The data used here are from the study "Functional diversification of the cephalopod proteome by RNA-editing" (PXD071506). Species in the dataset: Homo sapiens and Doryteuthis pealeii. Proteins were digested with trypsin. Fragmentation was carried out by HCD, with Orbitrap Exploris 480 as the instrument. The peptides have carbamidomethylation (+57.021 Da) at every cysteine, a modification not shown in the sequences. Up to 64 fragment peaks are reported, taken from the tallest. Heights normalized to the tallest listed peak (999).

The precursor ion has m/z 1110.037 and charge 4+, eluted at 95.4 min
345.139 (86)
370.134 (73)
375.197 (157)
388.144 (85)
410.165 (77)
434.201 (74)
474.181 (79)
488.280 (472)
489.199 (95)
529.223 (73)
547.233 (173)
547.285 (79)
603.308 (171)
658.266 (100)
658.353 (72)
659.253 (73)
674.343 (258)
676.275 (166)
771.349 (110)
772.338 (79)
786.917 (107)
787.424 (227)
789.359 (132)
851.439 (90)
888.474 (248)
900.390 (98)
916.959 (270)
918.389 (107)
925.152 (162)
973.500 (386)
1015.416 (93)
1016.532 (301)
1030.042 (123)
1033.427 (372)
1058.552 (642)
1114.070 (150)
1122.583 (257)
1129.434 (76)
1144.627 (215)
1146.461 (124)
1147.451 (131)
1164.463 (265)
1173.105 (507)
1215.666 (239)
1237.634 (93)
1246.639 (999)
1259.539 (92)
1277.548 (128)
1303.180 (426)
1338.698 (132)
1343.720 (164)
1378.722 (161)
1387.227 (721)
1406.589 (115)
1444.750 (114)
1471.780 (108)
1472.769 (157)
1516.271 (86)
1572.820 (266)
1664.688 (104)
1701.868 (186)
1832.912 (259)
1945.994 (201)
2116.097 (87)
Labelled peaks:
375.197 → y3
488.280 → y4
603.308 → y5
674.343 → y6
787.424 → y7
888.474 → y8
1016.532 → y9
1144.627 → y10
1215.666 → y11
1343.720 → y12
1471.780 → y13
1572.820 → y14
786.917 → y14++
1701.868 → y15
851.439 → y15++
1832.912 → y16
916.959 → y16++
1945.994 → y17
973.500 → y17++
1030.042 → y18++
2116.097 → y19
1058.552 → y19++
1122.583 → y20++
1173.105 → y21++
1246.639 → y22++
1303.180 → y23++
1338.698 → y24++
1387.227 → y25++
925.152 → y25+++
1472.769 → y27++
1516.271 → y28++
547.233 → b5
676.275 → b6
789.359 → b7
1033.427 → b9
1164.463 → b10
1277.548 → b11
1406.589 → b12
1664.688 → b15
1114.070 → y20-NH3++
1237.634 → y22-H2O++
1378.722 → y25-NH3++
529.223 → b5-H2O
658.266 → b6-H2O
659.253 → b6-NH3
771.349 → b7-H2O
772.338 → b7-NH3
900.390 → b8-H2O
1015.416 → b9-H2O
1146.461 → b10-H2O
1147.451 → b10-NH3
1259.539 → b11-H2O
345.139 → internal TNE
388.144 → internal ESGN
434.201 → internal FTQG
474.181 → internal TNEE
489.199 → internal LEDM
658.353 → internal PAIFTQ
First choice: TTTNEELEDMLESGNPAIFTQGIIMETQQAKQTLADIEAR (99%)
Modifications: none | Elemental formula: C187H306N50O70S2 | Calculated monoisotopic mass: 4436.1363 Da | Bonds covered: 31 of 39 | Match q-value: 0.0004 | Stretches of unproven order: T1-E5, E8-D9, G14-N15, E38-R40